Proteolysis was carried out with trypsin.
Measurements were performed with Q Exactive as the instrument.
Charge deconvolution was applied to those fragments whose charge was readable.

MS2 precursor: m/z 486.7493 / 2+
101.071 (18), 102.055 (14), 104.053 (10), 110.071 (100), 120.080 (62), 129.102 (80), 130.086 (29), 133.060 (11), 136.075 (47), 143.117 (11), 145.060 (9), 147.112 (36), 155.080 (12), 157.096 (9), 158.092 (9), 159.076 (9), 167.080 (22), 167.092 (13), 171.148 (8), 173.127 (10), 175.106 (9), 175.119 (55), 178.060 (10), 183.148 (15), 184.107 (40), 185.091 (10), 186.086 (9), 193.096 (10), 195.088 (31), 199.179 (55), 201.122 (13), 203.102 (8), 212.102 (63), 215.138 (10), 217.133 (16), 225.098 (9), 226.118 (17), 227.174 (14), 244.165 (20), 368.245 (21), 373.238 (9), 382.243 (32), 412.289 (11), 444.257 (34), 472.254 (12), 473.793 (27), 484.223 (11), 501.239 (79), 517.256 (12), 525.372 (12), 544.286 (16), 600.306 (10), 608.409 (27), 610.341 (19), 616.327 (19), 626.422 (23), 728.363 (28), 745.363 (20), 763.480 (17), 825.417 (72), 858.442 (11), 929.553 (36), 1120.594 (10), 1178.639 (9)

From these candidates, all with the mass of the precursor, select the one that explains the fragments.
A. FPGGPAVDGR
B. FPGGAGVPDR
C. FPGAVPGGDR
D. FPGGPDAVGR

It's C: FPGAVPGGDR.

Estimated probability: 99%
Fragment ions: 120.080 Imm-F, 158.092 y1-NH3, 175.119 y1, 212.102 int(PGG), 217.133 a2, 226.118 int(PGA), 444.257 a5, 472.254 b5, 501.239 y5, 600.306 y6, 728.363 y8, 825.417 y9